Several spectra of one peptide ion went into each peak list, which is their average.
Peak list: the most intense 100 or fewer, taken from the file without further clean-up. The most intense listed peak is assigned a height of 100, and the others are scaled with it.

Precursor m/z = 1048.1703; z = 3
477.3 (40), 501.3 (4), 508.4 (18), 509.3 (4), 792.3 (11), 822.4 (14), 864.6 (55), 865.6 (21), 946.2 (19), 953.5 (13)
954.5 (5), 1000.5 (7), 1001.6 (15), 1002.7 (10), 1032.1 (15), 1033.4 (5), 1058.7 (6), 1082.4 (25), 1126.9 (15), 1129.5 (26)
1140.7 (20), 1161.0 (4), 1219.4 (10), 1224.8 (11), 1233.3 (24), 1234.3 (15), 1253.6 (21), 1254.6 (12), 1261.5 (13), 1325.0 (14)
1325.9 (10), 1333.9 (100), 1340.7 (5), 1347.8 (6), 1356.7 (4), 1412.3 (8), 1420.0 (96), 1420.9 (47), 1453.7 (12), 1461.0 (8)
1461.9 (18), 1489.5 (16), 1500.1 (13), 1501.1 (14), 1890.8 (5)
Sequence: [iTRAQ8plex]-GDGC[Carbamidomethyl]QMEGISNEAC[Carbamidomethyl]SLAGHWGLGK[iTRAQ8plex]
Match probability: 0.99
Other possibilities: none
Modified residues: an iTRAQ 8-plex tag on the N-terminus, carbamidomethylation on C4, carbamidomethylation on C14 and an iTRAQ 8-plex tag on K24
Monoisotopic mass: 3141.4891 Da
Share of listed intensity explained: 56%
Species: Arabidopsis thaliana
Order not shown by the fragments: G1-D2, G3-Q5, G8-I9, S10-N11, C14-L16, G23-K24
Matched peaks: 477.3 = b2; 501.3 = y6^2+; 508.4 = y2; 509.3 = y2 iso1; 792.3 = b12^2+; 822.4 = b5; 864.6 = y5; 865.6 = y5 iso1; 946.2 = y15^2+; 953.5 = b6; 954.5 = b6 iso1; 1001.6 = y6; 1058.7 = y7; 1082.4 = b7; 1129.5 = y8; 1161.0 = y19^2+; 1233.3 = b20^2+; 1261.5 = b21^2+; 1325.0 = y22-H2O^2+ or y22-NH3^2+; 1333.9 = y22^2+; 1453.7 = b11; 1489.5 = y11; 1890.8 = y15

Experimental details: Source species: Arabidopsis thaliana. The spectra were recorded with CID fragmentation. MS2 resolution: low (0.5 m/z tolerance).